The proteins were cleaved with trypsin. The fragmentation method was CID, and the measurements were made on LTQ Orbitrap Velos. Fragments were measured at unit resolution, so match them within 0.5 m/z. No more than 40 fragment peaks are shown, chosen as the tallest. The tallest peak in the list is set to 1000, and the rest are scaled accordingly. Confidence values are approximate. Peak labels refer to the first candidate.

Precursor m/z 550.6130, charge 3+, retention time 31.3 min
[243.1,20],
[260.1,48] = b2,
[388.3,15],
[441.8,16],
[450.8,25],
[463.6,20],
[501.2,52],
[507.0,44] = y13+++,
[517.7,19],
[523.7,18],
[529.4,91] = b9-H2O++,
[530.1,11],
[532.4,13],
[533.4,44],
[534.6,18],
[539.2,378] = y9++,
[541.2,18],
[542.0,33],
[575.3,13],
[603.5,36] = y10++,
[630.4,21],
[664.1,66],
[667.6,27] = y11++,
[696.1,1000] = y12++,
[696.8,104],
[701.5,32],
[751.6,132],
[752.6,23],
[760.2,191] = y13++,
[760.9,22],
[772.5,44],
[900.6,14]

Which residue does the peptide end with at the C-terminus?
Residue: lysine (K).

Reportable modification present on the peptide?
Yes, record oxidation on M6.

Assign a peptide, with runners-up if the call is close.
- MQGQEM[Oxidation]ILKAEVEK [99%]

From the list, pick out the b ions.
b2.

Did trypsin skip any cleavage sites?
1 missed: after K9.